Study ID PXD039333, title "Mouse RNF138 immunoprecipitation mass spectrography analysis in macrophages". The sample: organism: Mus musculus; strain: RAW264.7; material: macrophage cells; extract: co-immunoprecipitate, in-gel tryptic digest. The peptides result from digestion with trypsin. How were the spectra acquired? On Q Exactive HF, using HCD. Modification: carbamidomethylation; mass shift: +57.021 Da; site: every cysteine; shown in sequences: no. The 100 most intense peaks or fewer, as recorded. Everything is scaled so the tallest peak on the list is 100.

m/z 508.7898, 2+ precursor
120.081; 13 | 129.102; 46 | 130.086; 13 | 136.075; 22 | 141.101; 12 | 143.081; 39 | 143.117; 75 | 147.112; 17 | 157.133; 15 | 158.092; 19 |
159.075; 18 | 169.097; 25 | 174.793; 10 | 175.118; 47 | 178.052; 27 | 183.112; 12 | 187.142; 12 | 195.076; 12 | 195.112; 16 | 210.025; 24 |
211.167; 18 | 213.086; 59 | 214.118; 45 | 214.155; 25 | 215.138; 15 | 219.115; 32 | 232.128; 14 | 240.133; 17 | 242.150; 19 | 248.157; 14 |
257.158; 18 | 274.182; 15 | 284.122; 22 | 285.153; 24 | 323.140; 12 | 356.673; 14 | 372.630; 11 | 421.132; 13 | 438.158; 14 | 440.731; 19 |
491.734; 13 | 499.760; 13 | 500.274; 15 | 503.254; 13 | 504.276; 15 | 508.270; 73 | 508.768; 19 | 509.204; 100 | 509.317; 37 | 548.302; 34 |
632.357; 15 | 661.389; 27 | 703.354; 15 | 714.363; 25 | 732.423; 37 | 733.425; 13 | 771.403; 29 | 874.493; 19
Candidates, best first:
1. AAAAALASAATK: 99%
PTMs: none; Formula: C43H77N13O15; Calculated monoisotopic mass: 1015.5662 Da; Error: -1.1 ppm; Explained intensity: 26%; Cleavages seen: 7 of 11
Peak identities:
- 129.10: y1-H2O
- 214.12: b3
- 143.08: b2
- 732.42: y8
- 548.30: y6
- 661.39: y7
- 285.15: b4
- 874.49: y10
- 257.16: a4
- 147.11: y1
- 500.27: precursor-NH3^2
- 248.16: y2
- 130.09: y1-NH3
- 733.43: y8 iso1